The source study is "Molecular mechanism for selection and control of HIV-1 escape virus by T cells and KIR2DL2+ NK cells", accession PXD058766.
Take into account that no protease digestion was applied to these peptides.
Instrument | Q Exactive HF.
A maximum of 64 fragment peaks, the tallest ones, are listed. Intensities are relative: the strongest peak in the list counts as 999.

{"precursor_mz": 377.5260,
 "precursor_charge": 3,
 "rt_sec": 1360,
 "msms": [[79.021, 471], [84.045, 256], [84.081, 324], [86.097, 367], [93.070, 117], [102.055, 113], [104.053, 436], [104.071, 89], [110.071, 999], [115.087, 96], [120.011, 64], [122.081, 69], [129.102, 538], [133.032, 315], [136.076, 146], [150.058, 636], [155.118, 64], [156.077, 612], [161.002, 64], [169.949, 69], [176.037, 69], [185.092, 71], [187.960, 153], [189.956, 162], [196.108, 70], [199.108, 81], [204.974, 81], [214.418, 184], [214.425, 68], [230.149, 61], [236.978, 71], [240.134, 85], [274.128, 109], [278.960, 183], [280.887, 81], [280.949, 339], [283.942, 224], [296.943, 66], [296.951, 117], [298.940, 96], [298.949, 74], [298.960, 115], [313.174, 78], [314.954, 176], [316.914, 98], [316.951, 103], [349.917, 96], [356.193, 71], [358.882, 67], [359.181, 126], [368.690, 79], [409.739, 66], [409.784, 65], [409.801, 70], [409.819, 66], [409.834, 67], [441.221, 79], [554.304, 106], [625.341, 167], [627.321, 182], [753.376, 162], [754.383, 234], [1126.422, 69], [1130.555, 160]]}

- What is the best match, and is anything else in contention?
  - M[+15.9949]TKEAIREH (prob. 0.99)

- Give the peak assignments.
  84.045 [immonium E-H2O]; 84.081 [immonium K-NH3]; 86.097 [immonium L/I]; 102.055 [immonium E]; 104.053 [immonium M]; 110.071 [immonium H]; 156.077 [y1]; 185.092 [b2-CH4SO]; 313.174 [y5^2]; 356.193 [parent-CH4SO^3]; 368.690 [y6-H2O^2]; 441.221 [y3]; 554.304 [y4]; 625.341 [y5]; 754.383 [y6]; 1130.555 [parent]

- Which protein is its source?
  Transcription elongation factor A protein 2 (TCEA2, Q15560, Homo sapiens), residues 238 to 246.